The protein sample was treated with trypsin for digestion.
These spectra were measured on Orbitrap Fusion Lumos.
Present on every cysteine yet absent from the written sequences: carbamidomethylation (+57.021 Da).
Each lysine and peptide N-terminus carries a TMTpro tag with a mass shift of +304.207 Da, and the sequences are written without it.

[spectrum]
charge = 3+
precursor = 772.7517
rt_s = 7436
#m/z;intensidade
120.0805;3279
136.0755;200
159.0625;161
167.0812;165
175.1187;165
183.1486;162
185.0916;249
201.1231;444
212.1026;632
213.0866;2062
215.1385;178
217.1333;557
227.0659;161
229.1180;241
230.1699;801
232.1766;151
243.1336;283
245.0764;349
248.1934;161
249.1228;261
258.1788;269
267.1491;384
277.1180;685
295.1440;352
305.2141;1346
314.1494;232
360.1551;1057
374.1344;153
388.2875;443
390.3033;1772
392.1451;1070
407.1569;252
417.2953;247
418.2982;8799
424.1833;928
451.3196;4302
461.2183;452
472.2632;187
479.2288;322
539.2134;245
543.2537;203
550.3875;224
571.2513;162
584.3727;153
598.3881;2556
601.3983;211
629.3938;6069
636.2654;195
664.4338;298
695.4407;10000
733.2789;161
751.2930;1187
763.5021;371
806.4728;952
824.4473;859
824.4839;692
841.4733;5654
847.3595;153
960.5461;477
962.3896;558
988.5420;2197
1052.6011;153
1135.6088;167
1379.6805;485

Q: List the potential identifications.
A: {"IPNPDFFEDLEPFK": "99%"}

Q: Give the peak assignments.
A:
695.4407	y3
418.2982	b1
629.3938	b3
841.4733	b5
451.3196	y1
120.0805	F immonium
598.3881	y2
988.5420	b6
213.0866	PD internal
390.3033	a1
305.2141	tag ion
751.2930	PDFFED internal
392.1451	FED internal
360.1551	PDF internal
806.4728	y4-H2O
424.1833	FFE internal
824.4473	b5-NH3
824.4839	y4
277.1180	FE internal
212.1026	PN internal
1379.6805	b9
960.5461	a6
201.1231	DL-CO internal
267.1491	FF-CO internal
295.1440	FF internal
245.0764	ED internal
243.1336	LE internal
249.1228	FE-CO internal
185.0916	PD-CO internal
539.2134	DFFE internal
229.1180	DL internal
601.3983	a3
636.2654	PDFFE internal
215.1385	LE-CO internal
1135.6088	b7
571.2513	PNPDF internal
227.0659	ED-H2O internal
1052.6011	y6
374.1344	FED-H2O internal

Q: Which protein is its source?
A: Calnexin (Canx, P35564), residues 403 to 416.

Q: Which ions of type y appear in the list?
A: y1, y2, y3, y4 and y6.